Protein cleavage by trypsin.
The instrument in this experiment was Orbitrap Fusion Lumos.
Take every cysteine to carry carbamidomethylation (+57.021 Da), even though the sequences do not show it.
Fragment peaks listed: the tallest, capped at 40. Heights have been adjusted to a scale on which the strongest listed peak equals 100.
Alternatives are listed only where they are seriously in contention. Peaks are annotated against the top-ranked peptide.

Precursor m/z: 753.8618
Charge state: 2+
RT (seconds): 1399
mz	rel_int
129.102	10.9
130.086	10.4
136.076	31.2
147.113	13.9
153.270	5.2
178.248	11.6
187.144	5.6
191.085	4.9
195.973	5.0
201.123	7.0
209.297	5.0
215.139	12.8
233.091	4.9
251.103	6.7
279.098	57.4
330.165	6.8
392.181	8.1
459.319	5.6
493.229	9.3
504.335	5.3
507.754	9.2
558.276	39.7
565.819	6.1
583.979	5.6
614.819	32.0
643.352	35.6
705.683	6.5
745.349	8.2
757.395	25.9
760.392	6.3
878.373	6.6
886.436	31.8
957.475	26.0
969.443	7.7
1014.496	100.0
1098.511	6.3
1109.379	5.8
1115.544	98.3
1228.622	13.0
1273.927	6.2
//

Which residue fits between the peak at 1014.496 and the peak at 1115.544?
The spacing comes out at 101.048. That corresponds to threonine (T), residue mass 101.048.

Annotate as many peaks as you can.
{"y(1)": 147.113, "y(5)": 643.352, "y(6)": 757.395, "y(7)": 886.436, "y(8)": 957.475, "y(9)": 1014.496, "y(9)++": 507.754, "y(10)": 1115.544, "y(10)++": 558.276, "y(11)": 1228.622, "y(11)++": 614.819, "b(2)": 279.098, "b(3)": 392.181, "b(4)": 493.229, "y(1)-H2O": 129.102, "y(1)-NH3": 130.086, "y(10)-NH3": 1098.511, "a(2)": 251.103, "p-NH3++": 745.349, "internal IT-CO": 187.144, "internal IT": 215.139, "internal DIT": 330.165, "imm Y": 136.076}

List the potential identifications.
* YDITGAENPRQDK [0.99]

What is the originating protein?
GLPGLI family protein (PIOMA14_I_1177, A0A0S3UJJ8), residues 60 to 72; it is shared, with other genes numbering 4.